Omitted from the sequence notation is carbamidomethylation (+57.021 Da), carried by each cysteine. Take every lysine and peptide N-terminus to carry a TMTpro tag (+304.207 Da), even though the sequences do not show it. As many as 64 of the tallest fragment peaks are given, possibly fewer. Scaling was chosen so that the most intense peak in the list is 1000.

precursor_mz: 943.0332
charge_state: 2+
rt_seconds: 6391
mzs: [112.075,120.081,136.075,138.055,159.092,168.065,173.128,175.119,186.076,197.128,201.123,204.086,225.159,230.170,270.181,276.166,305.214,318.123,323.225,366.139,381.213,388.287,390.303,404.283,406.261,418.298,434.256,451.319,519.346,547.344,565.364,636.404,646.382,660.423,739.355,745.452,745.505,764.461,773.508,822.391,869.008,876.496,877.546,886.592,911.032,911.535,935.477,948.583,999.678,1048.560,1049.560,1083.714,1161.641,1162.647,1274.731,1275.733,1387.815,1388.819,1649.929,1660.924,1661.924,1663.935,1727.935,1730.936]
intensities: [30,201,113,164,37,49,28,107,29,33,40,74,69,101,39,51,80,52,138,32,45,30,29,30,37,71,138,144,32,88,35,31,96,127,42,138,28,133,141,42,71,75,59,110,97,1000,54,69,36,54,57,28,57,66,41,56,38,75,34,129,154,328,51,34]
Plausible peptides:
1. ELLLLLM(+15.99)QYLCR (prob. 99%)
Modified residues: oxidation on M7
Formula: C79[13C]7H146N18[15N]2O22S2
Calculated monoisotopic mass: 1884.0538 Da
Explained intensity: 29%
Bond coverage: 8 of 11
Residues whose order the peaks leave open: Q8-C11
Peak annotations:
y1	175.119
y5	739.355
b1	434.256
b2	547.344
b3	660.423
b4	773.508
b5	886.592
b6	999.678
y2-NH3	318.123
y6-CH4SO	822.391
y7-CH4SO	935.477
y8-CH4SO	1048.560
y9-CH4SO	1161.641
y10-CH4SO	1274.731
y11-CH4SO	1387.815
a1	406.261
a2	519.346
prec-CH4SO^2	911.032
immonium Y	136.075
tag ion	305.214
y8-CH4SO+i	1049.560
y9-CH4SO+i	1162.647
y10-CH4SO+i	1275.733

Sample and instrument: Species of origin: Homo sapiens. Peptides were generated by digestion with trypsin. These are HCD spectra acquired on Orbitrap Exploris 480.